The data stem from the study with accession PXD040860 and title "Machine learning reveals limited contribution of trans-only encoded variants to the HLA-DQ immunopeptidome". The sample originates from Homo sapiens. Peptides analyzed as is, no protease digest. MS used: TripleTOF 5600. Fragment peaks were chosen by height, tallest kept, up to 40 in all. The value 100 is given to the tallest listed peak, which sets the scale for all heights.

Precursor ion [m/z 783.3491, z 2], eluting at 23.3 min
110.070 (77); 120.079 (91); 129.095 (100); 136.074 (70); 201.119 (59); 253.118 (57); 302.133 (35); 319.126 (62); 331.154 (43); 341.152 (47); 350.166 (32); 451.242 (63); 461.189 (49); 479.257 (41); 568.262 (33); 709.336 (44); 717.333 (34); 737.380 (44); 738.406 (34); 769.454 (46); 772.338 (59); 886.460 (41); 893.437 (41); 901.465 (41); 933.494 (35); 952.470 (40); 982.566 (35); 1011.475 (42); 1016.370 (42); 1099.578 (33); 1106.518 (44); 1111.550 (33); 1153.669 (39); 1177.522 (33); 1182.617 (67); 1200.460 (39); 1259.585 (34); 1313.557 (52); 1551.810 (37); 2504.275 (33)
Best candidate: VPQENGM(ox)EDPSISF
Assignment confidence: highly likely
Formula: C66H100N16O26S
Monoisotopic mass: 1564.6715 Da
Error: +7.7 ppm
Cleavages seen: 5 of 13
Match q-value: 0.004
Protein match: Nucleolar protein 56 (NOP56, O00567)
Species: Homo sapiens
Order not fixed by the main ion series: V1-N5, G6-M7, E8-D9, P10-S11, S13-F14
Ions assigned:
110.070 (77) [?]; 120.079 (91) [immonium F]; 129.095 (100) [?]; 136.074 (70) [?]; 201.119 (59) [?]; 253.118 (57) [y2]; 302.133 (35) [?]; 319.126 (62) [?]; 331.154 (43) [?]; 341.152 (47) [?]; 350.166 (32) [?]; 451.242 (63) [?]; 461.189 (49) [?]; 479.257 (41) [?]; 568.262 (33) [b5]; 709.336 (44) [?]; 717.333 (34) [?]; 737.380 (44) [?]; 738.406 (34) [?]; 769.454 (46) [?]; 772.338 (59) [b7]; 886.460 (41) [?]; 893.437 (41) [?]; 901.465 (41) [?]; 933.494 (35) [?]; 952.470 (40) [?]; 982.566 (35) [?]; 1011.475 (42) [?]; 1016.370 (42) [b9]; 1099.578 (33) [?]; 1106.518 (44) [?]; 1111.550 (33) [?]; 1153.669 (39) [?]; 1177.522 (33) [?]; 1182.617 (67) [?]; 1200.460 (39) [b11]; 1259.585 (34) [?]; 1313.557 (52) [b12]; 1551.810 (37) [?]; 2504.275 (33) [?]